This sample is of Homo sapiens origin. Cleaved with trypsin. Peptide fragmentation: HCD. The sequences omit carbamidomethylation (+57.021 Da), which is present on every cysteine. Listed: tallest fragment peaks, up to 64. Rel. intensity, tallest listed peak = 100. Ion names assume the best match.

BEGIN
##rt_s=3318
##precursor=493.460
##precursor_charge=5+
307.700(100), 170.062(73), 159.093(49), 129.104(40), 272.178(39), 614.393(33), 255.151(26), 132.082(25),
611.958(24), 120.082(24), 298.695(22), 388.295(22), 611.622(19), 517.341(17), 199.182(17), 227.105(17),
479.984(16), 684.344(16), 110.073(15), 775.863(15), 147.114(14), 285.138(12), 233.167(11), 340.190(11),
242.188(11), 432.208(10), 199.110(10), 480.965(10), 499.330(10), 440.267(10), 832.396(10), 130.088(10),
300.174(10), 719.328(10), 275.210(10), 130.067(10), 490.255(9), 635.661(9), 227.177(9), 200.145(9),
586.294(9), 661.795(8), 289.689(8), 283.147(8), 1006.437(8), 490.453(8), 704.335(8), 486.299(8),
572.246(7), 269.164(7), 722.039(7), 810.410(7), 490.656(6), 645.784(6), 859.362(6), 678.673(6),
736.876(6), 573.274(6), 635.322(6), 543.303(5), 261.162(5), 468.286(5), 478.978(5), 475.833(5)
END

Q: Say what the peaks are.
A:
- 110.073: imm H
- 120.082: imm F
- 129.104: y1-H2O
- 130.088: y1-NH3
- 147.114: y1
- 159.093: imm W
- 199.110: internal PE-CO
- 199.182: internal LL-CO
- 227.105: internal PE
- 227.177: internal LL
- 233.167: internal LF-CO
- 242.188: internal LK
- 261.162: internal LF
- 272.178: a2
- 275.210: y2
- 285.138: internal FH
- 298.695: y5-H2O++
- 300.174: b2
- 307.700: y5++
- 340.190: internal PEL
- 388.295: y3
- 432.208: internal FFH
- 468.286: internal PELK
- 499.330: y4-H2O
- 517.341: y4
- 586.294: y15+++
- 614.393: y5
- 635.322: y16+++
- 635.661: y16+++ iso1
- 684.344: y17+++
- 722.039: y18+++
- 736.876: y13++
- 810.410: y14++

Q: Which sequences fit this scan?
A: WLLFFHFGKNENSNDPELKK (confidence 0.99)

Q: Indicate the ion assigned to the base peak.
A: m/z 307.700 is labelled y5++, which refers to the last 5 residues (PELKK), charge 2+.

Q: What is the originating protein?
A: DnaJ homolog subfamily C member 10 (DNAJC10, Q8IXB1), residues 367 to 386.

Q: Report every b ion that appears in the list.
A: b2.

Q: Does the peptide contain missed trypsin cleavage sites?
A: The number of missed sites is 2: after K9 and K19.